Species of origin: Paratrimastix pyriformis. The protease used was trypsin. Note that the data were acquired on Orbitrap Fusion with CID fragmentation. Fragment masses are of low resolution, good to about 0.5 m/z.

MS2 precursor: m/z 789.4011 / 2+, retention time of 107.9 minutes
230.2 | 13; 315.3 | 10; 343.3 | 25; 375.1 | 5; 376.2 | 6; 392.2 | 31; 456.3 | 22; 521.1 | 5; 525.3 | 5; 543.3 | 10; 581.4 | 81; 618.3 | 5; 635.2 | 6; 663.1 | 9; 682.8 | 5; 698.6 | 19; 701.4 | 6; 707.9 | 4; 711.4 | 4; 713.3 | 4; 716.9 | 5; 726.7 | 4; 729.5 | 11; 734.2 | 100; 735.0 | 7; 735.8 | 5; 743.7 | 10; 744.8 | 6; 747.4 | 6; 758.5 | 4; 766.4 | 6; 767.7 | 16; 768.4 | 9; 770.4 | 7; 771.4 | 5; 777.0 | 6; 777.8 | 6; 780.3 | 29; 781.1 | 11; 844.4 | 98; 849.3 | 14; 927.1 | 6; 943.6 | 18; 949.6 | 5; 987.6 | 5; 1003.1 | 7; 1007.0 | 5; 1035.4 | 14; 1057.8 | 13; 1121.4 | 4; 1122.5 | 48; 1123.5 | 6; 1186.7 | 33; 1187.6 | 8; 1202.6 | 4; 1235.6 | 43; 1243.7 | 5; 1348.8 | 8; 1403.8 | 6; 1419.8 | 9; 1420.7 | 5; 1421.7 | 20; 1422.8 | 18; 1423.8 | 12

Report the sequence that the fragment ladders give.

Given a precursor m/z of 789.4011 and a charge of 2+, the neutral mass equals 1576.788 Da.

y series, C-terminal residue first, counted from water plus a proton (19.018):
y? 392.2: +373.2 = a gap (residues unknown)
y? 521.1: +128.9 = E
y? 635.2: +114.1 = N
y? 734.2: +99.0 = V
y? 849.3: +115.1 = D
y? 1035.4: +186.1 = W
y? 1122.5: +87.1 = S
y? 1235.6: +113.1 = L/I
From the last y ion to the whole peptide (MH+): 342.2 = L/I with the terminal +229.16

b series, N-terminal residue first, counted from a proton (1.007):
b1 343.3: +342.3 = L/I with the terminal +229.16
b2 456.3: +113.0 = L/I
b3 543.3: +87.0 = S
b4 729.5: +186.2 = W
b5 844.4: +114.9 = D
b6 943.6: +99.2 = V
b7 1057.8: +114.2 = N
b8 1186.7: +128.9 = E
b9 1243.7: +57.0 = G
b10 1403.8: +160.1 = C(+57.02)
From the last b ion to the whole peptide (MH+, less water): 156.0 = R

For the matched peptide, (+229.16)-LLSWDVNEGC(+57.02)R, the calculated mass is 1576.787 Da. The mass differences alone cannot distinguish L from I.

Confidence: confident
Fragment ions:
a1	315.3
b1	343.3
y3-NH3	375.1
y3	392.2
b2	456.3
y4	521.1
b3-H2O	525.3
b3	543.3
y5	635.2
a4	701.4
b4-H2O	711.4
b4	729.5
y6	734.2
y6 M+1	735.0
prec-H2O^2	780.3
b5	844.4
y7	849.3
b6	943.6
y8	1035.4
b7	1057.8
y9	1122.5
y9 M+1	1123.5
b8	1186.7
b8 M+1	1187.6
y10	1235.6
b9	1243.7
b10	1403.8